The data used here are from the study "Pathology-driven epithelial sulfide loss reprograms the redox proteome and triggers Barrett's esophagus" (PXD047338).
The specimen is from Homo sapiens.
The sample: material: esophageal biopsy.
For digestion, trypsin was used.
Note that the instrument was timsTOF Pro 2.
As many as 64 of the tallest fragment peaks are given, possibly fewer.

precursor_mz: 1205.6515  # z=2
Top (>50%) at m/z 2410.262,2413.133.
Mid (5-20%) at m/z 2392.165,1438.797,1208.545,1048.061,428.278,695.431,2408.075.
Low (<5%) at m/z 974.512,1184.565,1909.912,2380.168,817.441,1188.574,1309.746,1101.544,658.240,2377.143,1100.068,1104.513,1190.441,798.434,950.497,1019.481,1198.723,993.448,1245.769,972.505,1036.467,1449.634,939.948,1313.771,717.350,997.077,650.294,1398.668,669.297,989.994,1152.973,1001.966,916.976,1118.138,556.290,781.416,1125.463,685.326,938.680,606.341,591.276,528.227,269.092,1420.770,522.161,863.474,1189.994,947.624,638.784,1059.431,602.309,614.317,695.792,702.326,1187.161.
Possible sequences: {"IVSW(ox)SQVGVEPSIM(ox)GIGPIPAIK": "30%", "something unlisted": "70%"}
Ion assignments:
428.278,y4+
695.431,y7+
717.350,b6+
972.505,b9+
1101.544,b10+
1309.746,y13+
1420.770,y14-H2O+
1438.797,y14+